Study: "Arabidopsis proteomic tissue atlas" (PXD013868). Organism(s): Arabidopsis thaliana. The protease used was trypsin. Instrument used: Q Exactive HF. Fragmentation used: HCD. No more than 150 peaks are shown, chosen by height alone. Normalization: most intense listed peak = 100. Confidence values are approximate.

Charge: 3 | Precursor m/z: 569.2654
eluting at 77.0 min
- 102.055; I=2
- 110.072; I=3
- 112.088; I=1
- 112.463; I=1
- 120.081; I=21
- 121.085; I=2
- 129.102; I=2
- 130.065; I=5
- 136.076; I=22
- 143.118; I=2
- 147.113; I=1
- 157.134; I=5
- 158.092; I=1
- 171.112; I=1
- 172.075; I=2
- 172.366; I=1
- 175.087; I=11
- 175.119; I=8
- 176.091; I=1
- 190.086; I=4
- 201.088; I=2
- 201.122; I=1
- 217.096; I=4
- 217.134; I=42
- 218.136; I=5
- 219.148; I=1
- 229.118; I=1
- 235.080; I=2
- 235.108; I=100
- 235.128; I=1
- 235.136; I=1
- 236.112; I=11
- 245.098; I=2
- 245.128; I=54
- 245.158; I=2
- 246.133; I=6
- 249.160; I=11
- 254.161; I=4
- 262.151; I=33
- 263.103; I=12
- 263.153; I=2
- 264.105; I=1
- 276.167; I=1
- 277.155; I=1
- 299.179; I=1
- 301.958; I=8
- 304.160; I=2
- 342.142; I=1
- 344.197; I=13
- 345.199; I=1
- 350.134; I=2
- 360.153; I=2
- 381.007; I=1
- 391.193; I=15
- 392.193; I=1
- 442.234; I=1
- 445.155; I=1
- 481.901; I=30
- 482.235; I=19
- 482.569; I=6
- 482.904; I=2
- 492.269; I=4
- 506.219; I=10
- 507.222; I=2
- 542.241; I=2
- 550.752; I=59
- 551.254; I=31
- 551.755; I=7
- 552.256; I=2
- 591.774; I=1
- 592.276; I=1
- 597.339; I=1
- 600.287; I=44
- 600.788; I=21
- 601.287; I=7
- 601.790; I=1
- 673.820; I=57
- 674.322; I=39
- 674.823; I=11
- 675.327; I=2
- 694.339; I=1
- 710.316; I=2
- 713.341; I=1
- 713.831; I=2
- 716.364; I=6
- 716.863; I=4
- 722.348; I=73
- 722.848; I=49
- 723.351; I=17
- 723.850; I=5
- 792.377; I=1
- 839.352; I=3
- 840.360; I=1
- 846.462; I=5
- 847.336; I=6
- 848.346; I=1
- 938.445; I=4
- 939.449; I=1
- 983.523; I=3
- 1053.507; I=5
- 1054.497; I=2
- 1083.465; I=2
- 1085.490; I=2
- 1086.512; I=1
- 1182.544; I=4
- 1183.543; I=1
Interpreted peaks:
ion	m/z
y1	175.12
y2	262.15
y3	391.19
y4	506.22
y7	847.34
y9^2+	550.75
y10^2+	600.29
y11^2+	673.82
y12^2+	722.35
y12^3+	481.90
b2	263.10
b3	360.15
y1-NH3	158.09
y4-NH3^2+	245.10
y9-NH3	1083.47
y9-NH3^2+	542.24
y12-H2O^2+	713.34
b3-H2O	342.14
a2	235.11
int. FP-CO	217.13
int. FP	245.13
int. PR	254.16
int. PFV	344.20
int. PRPEDD	710.32
imm. E	102.06
imm. R-NH3	112.09
imm. F	120.08
imm. F iso1	121.09
int. FP-CO iso1	218.14
a2 iso1	236.11
int. FP iso1	246.13
y2 iso1	263.15
b2 iso1	264.11
int. PFV iso1	345.20
y3 iso1	392.19
y12^3+ iso1	482.24
y12^3+ iso2	482.57
y12^3+ iso3	482.90
y4 iso1	507.22
y9^2+ iso1	551.25
y9^2+ iso2	551.76
y9^2+ iso3	552.26
y10^2+ iso1	600.79
y10^2+ iso2	601.29
y10^2+ iso3	601.79
y11^2+ iso1	674.32
y11^2+ iso2	674.82
y11^2+ iso3	675.33
y12^2+ iso1	722.85
y12^2+ iso2	723.35
y12^2+ iso3	723.85
y7 iso1	848.35
Matches: {"DFPFVPRPEDDESR": 0.99}
Molecular formula: C75H108N20O26 | Calculated mass: 1704.7744 Da | Mass error: +0.0 ppm | Explained intensity: 84% | Backbone bonds with an ion: 9 of 13 | Species: Arabidopsis thaliana